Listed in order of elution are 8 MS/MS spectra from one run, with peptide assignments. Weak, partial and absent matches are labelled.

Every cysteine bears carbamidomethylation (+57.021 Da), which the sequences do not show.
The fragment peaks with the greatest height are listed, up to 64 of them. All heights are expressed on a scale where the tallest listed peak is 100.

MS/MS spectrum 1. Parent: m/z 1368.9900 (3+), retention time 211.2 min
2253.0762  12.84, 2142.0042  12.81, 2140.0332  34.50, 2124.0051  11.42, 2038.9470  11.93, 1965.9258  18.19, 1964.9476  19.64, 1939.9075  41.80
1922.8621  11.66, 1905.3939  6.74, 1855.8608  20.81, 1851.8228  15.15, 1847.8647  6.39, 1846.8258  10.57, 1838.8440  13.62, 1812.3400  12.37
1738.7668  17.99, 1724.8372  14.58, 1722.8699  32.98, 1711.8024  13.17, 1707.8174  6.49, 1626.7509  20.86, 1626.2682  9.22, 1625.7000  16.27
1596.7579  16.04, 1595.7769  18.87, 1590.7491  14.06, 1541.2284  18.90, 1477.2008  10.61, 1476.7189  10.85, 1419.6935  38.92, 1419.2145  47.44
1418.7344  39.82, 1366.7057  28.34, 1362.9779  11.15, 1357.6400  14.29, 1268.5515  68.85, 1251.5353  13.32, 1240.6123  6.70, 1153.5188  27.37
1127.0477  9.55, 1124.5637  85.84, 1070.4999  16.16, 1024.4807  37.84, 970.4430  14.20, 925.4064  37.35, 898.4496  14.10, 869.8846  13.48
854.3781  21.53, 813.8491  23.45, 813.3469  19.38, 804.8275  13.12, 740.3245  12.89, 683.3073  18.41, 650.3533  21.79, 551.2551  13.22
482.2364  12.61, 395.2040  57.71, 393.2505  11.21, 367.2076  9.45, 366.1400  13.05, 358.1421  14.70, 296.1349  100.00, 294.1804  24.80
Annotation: 294.18 y2 +FK, 393.25 y3 +V, 650.35 y5 +QE, 898.45 y7 +FT, 1124.56 y9 +PE, 1366.71 y11 +NK, 1595.78 y13 +ND, 1724.84 y14 +Q[+0.9840], 1240.61 y21^2, 1419.21 y24^2 +PME, 1476.72 y25^2 +D, 1541.23 y26^2 +E, 1590.75 y27^2 +V, 1626.27 y28^2 +A, 1711.80 y30^2 +GN, 1812.34 y32^2 +SN, 1855.86 y33^2 +S, 1905.39 y34^2 +V, 296.13 b3 +SHA, 395.20 b4 +V, 482.24 b5 +S, 683.31 b7 +SN, 740.32 b8 +G, 854.38 b9 +N, 925.41 b10 +A, 1024.48 b11 +V, 1153.52 b12 +E, 1268.55 b13 +D, 1625.70 b16 +PME, 813.35 b16^2, 1738.77 b17 +I, 869.88 b17^2, 1851.82 b18 +L, 1964.95 b19 +I, 1707.82 y14-NH3, 1922.86 y16-H2O, 2124.01 y18-NH3, 551.26 b6-H2O, 1251.54 b13-NH3, 804.83 b16-NH3^2, 1847.86 b34-H2O^2, 367.21 a4, 1362.98 precursor-H2O^3, 358.14 internal PME, 813.85 b16^2 iso1
Leading candidate: SHAVSSNGNAVEDPMEILITVTDQ[+0.9840]NDNKPEFTQEVFK (confidence 0.45); alternatively SHAVSSNGNAVEDPMEILITVTDQN[+0.9840]DNKPEFTQEVFK (confidence 0.35); alternatively SHAVSSNGNAVEDPMEILITVTDQNDNKPEFTQEVFK with an M+1 precursor (confidence 0.10)
Protein's organism: Homo sapiens

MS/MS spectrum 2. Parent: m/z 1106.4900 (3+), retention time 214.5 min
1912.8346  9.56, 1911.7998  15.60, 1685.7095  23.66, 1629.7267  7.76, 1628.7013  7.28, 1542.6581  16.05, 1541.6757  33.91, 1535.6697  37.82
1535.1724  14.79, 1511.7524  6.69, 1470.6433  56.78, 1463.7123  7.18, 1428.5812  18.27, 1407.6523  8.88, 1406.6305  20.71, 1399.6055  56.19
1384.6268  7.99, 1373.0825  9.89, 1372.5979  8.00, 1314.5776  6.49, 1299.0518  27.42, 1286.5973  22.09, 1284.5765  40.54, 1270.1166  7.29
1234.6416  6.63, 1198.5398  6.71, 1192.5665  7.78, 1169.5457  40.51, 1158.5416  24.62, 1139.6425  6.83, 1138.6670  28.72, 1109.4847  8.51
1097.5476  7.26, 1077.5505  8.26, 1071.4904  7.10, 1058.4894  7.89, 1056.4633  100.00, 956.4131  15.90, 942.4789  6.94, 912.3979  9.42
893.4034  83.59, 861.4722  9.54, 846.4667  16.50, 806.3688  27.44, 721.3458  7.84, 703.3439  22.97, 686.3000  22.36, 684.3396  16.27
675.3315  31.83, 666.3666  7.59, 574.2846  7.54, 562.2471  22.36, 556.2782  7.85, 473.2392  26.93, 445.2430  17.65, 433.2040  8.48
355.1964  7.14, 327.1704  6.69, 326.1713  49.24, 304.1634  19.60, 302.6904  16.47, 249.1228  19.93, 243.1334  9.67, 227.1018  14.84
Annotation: 304.16 y2 +ER, 433.20 y3 +E, 562.25 y4 +E, 675.33 y5 +L, 806.37 y6 +M, 893.40 y7 +S, 1056.46 y8 +Y, 1169.55 y9 +L, 1284.58 y10 +D, 1399.61 y11 +D, 1470.64 y12 +A, 1541.68 y13 +A, 1628.70 y14 +S, 1685.71 y15 +G, 1911.80 y17 +PE, 956.41 y17^2, 1299.05 y23^2, 1372.60 y24^2 +F, 1535.17 y27^2 +PDL, 249.12 b2 +TF, 574.28 b5 +PDL, 721.35 b6 +F, 1406.63 b12, 556.28 b5-H2O, 703.34 b6-H2O, 227.10 internal PE, 243.13 internal LE, 326.17 internal PDL, 355.20 internal PEK, 473.24 internal FPDL, 686.30 internal PEKDES, 1535.67 y27^2 iso1
Leading candidate: TFPDLFPEKDESPEGSAADDLYSMLEEER (confidence 0.99)
Molecular formula: C144H213N33O55S; Share of listed intensity explained: 71%; Protein's organism: Homo sapiens

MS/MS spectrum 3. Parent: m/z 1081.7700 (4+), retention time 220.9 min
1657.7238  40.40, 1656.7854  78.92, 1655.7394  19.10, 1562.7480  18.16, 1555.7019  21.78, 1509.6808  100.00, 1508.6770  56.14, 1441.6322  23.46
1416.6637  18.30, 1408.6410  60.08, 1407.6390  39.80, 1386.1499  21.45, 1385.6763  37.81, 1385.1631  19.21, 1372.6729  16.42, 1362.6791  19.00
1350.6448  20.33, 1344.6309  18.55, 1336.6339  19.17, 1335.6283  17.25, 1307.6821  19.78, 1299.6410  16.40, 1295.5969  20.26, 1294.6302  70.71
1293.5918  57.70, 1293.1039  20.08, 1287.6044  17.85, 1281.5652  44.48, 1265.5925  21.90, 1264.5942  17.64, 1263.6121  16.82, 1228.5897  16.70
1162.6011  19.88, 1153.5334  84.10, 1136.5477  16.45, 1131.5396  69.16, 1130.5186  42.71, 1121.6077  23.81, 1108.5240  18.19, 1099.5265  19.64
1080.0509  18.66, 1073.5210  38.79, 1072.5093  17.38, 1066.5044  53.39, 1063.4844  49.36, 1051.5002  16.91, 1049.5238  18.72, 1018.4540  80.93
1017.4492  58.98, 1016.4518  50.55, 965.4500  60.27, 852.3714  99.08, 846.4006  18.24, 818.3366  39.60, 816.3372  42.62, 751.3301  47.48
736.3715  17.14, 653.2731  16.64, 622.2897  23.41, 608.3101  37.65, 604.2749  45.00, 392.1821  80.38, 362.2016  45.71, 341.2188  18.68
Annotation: 362.20 y3 +SQK, 622.29 y5 +ME, 751.33 y6 +E, 852.37 y7 +T, 965.45 y8 +L, 1066.50 y9 +T, 1153.53 y10 +S, 1441.63 y12 +CQ, 1336.63 y35^3, 1385.16 b25^2, 604.27 y5-H2O, 1263.61 y11-H2O, 1264.59 y11-NH3, 1018.45 y17-H2O^2, 1265.59 y11-NH3 iso1, 1385.68 b25^2 iso1
Leading candidate: AIMGPLQALLTDHLADCSHPQELQELCQSTLTEMESQK with an M+1 precursor (confidence 0.85)
Molecular formula: C181H296N50O64S4; Share of listed intensity explained: 30%; Protein's organism: Homo sapiens

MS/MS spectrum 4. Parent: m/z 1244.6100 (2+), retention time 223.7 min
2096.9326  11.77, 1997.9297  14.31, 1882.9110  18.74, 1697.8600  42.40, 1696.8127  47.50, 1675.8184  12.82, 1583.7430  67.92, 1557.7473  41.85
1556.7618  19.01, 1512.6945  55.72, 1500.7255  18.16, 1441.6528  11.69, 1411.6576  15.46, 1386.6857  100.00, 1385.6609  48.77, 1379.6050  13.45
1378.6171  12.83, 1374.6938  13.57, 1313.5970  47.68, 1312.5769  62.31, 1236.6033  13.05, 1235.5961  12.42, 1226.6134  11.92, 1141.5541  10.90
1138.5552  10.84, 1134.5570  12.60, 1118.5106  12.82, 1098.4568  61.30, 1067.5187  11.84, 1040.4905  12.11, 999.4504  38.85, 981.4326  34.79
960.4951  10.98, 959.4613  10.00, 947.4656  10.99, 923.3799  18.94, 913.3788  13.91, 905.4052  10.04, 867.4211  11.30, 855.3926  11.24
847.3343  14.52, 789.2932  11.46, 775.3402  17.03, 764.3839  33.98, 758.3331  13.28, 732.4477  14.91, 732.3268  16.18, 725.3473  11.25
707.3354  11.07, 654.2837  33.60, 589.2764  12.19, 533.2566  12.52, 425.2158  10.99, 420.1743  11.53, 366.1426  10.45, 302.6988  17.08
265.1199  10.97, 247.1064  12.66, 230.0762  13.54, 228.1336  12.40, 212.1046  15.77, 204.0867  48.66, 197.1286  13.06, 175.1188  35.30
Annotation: 654.28 y5, 913.38 y8 +AGM, 1098.46 y10 +GQ, 1312.58 y12 +TL, 1411.66 y13 +V, 1512.69 y14 +T, 1583.74 y15 +A, 1696.81 y16 +L, 1882.91 y17 +W, 265.12 b2 +YT, 247.11 b2-H2O, 775.34 b6-NH3, 959.46 b8-NH3, 1235.60 precursor-H2O^2
Leading candidate: YTLNNWLATVTLGQAGMHATYY (confidence 0.90)
Molecular formula: C114H166N28O33S; Share of listed intensity explained: 31%; Protein's organism: Homo sapiens

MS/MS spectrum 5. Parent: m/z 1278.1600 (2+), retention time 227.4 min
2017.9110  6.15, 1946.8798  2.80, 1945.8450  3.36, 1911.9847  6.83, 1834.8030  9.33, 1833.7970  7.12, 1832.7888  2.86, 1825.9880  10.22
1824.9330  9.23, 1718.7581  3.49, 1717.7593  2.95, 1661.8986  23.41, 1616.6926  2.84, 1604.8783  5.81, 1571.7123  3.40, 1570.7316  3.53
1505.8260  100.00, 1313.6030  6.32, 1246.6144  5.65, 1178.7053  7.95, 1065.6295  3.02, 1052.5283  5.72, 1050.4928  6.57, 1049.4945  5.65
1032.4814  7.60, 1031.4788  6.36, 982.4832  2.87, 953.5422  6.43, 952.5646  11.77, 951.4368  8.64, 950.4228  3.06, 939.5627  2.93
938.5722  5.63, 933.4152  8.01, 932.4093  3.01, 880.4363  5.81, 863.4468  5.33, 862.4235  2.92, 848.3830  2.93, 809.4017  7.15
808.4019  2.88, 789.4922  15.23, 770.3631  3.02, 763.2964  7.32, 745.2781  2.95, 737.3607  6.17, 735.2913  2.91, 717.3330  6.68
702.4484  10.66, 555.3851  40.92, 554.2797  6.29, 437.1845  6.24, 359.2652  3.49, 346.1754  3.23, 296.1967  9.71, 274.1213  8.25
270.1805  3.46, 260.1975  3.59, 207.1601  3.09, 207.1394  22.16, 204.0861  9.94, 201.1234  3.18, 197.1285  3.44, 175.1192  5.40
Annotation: 260.20 y2 +IK, 359.27 y3 +V, 555.39 y5 +PV, 702.45 y6 +F, 789.49 y7 +S, 952.56 y8 +Y, 1065.63 y9 +L, 1178.71 y10 +L, 1505.83 y13 +PDD, 1604.88 y14 +V, 1661.90 y15 +G, 1911.98 y17 +SY, 270.18 b3 +GVI, 950.42 b10, 1049.49 b11 +V, 932.41 b10-H2O, 1031.48 b11-H2O, 1032.48 b11-NH3, 197.13 internal VP, 201.12 internal IS, 296.20 internal PVV, 554.28 internal PDDLL, 933.42 b10-H2O iso1, 1050.49 b11 iso1
Leading candidate: GVISDGNSYGVPDDLLYSFPVVIK with an M+1 precursor (confidence 0.90)
Molecular formula: C118H180N26O37; Share of listed intensity explained: 57%; Protein's organism: Homo sapiens

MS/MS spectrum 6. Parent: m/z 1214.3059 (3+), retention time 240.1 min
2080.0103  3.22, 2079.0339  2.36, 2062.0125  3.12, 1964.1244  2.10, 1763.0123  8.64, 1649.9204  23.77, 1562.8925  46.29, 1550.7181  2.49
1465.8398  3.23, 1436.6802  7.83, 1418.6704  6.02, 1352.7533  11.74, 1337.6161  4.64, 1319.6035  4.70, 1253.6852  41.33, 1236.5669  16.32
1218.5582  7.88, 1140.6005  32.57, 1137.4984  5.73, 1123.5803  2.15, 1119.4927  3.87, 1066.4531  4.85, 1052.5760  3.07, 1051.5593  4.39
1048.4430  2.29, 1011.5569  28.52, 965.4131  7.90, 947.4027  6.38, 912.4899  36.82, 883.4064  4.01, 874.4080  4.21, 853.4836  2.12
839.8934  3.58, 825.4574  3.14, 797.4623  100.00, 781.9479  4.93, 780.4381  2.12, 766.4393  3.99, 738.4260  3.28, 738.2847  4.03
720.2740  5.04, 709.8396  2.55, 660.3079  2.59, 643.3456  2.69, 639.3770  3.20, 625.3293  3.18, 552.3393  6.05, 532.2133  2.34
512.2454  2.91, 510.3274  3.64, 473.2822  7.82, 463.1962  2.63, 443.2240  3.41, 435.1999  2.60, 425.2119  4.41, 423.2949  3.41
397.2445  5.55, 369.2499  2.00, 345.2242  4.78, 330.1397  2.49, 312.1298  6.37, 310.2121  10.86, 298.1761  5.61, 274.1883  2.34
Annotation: 274.19 y2 +VR, 345.22 y3 +A, 473.28 y4 +Q, 797.46 y7 +PNI, 912.49 y8 +D, 1011.56 y9 +V, 1140.60 y10 +E, 1253.69 y11 +L, 1352.75 y12 +V, 1465.84 y13 +L, 1562.89 y14 +P, 781.95 y14^2, 1649.92 y15 +S, 825.46 y15^2, 1763.01 y16 +L, 463.20 b6, 738.28 b9 +SGM, 965.41 b12 +GGI, 1066.45 b13 +T, 1137.50 b14 +A, 1236.57 b15 +V, 1337.62 b16 +T, 1436.68 b17 +V, 1550.72 b18 +N, 2079.03 b23, 780.44 y7-NH3, 1123.58 y10-NH3, 532.21 b7-H2O, 720.27 b9-H2O, 947.40 b12-H2O, 1048.44 b13-H2O, 1119.49 b14-H2O, 1218.56 b15-H2O, 1319.60 b16-H2O, 1418.67 b17-H2O, 435.20 a6, 298.18 internal LSP, 310.21 internal PLV, 312.13 internal NQS-H2O, 330.14 internal NQS, 397.24 internal SPLV, 423.29 internal PLVL, 443.22 internal TVNQ, 552.34 internal PLVLE
Leading candidate: GGYGGASGMGGITAVTVNQSLLSPLVLEVDPNIQAVR (confidence 0.99)
Molecular formula: C158H262N44O52S; Share of listed intensity explained: 89%; Protein's organism: Homo sapiens

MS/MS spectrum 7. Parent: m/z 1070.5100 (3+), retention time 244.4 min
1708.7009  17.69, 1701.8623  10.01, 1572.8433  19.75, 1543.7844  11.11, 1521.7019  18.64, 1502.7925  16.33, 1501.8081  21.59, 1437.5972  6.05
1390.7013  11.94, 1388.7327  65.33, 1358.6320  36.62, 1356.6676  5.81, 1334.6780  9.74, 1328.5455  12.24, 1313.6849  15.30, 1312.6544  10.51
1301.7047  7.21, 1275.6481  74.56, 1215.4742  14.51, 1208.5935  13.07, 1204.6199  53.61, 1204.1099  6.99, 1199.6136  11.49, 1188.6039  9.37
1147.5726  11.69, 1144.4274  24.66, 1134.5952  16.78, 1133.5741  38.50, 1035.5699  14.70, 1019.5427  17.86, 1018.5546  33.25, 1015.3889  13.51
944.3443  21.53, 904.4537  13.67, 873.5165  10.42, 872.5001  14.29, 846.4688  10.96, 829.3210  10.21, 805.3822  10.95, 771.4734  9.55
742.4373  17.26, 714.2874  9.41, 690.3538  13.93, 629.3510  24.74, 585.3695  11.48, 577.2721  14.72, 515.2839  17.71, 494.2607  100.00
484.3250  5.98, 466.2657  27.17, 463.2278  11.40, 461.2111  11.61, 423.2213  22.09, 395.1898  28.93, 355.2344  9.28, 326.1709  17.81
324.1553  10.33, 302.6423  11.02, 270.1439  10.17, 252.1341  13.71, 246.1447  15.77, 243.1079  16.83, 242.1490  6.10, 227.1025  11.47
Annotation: 629.35 y5, 742.44 y6 +I, 1018.55 y8 +FE, 1133.57 y9 +D, 1204.62 y10 +A, 1275.65 y11 +A, 1388.73 y12 +L, 1501.81 y13 +I, 1572.84 y14 +A, 1701.86 y15 +E, 1358.63 y25^2, 395.19 b4, 494.26 b5 +V, 1437.60 b14, 1708.70 b17 +AEA, 466.27 a5, 227.10 internal PE, 324.16 internal PPE, 326.17 internal PEV, 423.22 internal PPEV
Leading candidate: APPEVPESGDLDDDAEAILAADFEIGHFLR (confidence 0.90)
Molecular formula: C142H213N35O50; Share of listed intensity explained: 53%; Protein's organism: Homo sapiens

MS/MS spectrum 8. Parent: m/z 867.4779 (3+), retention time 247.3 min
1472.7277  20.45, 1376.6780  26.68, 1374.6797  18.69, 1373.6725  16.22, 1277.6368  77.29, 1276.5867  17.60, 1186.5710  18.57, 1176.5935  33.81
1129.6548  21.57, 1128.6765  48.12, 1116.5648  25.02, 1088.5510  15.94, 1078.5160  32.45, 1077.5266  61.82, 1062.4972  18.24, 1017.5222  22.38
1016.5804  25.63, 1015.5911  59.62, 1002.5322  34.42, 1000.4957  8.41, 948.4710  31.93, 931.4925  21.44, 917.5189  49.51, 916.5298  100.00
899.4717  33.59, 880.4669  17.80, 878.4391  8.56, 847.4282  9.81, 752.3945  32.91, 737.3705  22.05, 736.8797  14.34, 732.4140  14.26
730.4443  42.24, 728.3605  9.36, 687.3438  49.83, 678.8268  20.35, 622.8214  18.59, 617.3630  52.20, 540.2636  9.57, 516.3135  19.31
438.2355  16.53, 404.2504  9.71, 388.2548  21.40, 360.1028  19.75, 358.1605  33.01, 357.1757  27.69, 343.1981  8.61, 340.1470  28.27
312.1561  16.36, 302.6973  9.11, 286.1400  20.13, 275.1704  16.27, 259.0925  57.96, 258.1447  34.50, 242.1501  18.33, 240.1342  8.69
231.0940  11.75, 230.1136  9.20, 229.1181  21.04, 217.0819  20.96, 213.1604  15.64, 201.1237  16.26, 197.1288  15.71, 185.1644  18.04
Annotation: 275.17 y2 +QK, 388.25 y3 +L, 516.31 y4 +Q, 617.36 y5 +T, 730.44 y6 +L, 916.53 y7 +W, 1015.59 y8 +V, 1128.68 y9 +L, 286.14 b3 +N[+0.9840]GL, 357.18 b4 +A, 931.49 b10, 1002.53 b11 +A, 1116.56 b12 +N, 622.82 b13^2 +Q, 1373.67 b14 +E, 687.34 b14^2, 1472.73 b15 +V, 736.88 b15^2, 340.15 b4-NH3, 678.83 b14-NH3^2, 728.36 b15-NH3^2, 258.14 a3, 185.16 internal VL-CO, 201.12 internal EV-CO, 213.16 internal VL, 229.12 internal EV, 230.11 internal TQ, 242.15 internal QL, 343.20 internal LTQ, 1374.68 b14 iso1
Leading candidate: N[+0.9840]GLAGPLHGLANQEVLVWLTQLQK (confidence 0.98)
Molecular formula: C118H190N32O34; Share of listed intensity explained: 50%; Protein's organism: Homo sapiens

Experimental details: Sample source (organism): Homo sapiens. The sample: strain: OVISE; material: cultured cells; genotype: ARID1A mutant with tet-inducible wild-type ARID1A; treatment: doxycycline (ARID1A induction); dose: 1 µg/ml; time: 96 h; medium: RPMI 1640 with 10% fetal calf serum. Fragmentation was done with HCD.